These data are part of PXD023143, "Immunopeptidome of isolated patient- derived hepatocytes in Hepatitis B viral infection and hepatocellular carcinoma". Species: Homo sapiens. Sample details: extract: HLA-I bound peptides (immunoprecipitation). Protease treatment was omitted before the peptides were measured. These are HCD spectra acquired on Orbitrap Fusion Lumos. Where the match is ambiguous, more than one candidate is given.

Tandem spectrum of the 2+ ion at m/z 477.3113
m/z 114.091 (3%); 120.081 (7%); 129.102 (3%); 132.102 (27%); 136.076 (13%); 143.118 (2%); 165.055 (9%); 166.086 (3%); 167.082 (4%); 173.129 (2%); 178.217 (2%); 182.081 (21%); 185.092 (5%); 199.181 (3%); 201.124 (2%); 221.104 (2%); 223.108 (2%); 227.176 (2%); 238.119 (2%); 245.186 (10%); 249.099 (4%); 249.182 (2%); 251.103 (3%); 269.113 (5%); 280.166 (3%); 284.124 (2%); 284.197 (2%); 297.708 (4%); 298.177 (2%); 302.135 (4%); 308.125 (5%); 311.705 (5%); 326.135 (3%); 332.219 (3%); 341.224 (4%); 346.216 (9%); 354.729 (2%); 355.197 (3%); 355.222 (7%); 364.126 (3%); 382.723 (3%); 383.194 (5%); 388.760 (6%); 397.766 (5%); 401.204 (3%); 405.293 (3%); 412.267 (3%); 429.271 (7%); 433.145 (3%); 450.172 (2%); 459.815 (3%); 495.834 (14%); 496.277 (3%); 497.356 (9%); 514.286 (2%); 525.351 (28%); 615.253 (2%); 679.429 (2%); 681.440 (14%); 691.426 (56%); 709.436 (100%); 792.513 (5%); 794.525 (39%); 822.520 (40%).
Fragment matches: y1 +L = 132.102, y2 +I = 245.186, y3 +S = 332.219, y4 +P = 429.271, b4 = 412.267, b5 +L = 525.351, b6^2 +P = 311.705, b7 +S = 709.436, b7^2 = 355.222, b8 +I = 822.520, y1-H2O = 114.091, y2-H2O = 227.176, b7-H2O = 691.426, b7-H2O^2 = 346.216, a5 = 497.356, a7 = 681.440, a8 = 794.525, int. PS-H2O = 167.082, int. SI-CO = 173.129, int. PS = 185.092, int. SI = 201.124, int. LPS-H2O = 280.166, int. LPS = 298.177
Rank 1: LARALPSIL [near certain]
Modified residues: none | Monoisotopic mass: 952.6070 Da | Mass error: +1.1 ppm | Bonds covered: 5 of 8 | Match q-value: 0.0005 | Taxon: Homo sapiens | Neutral mass: 952.608 Da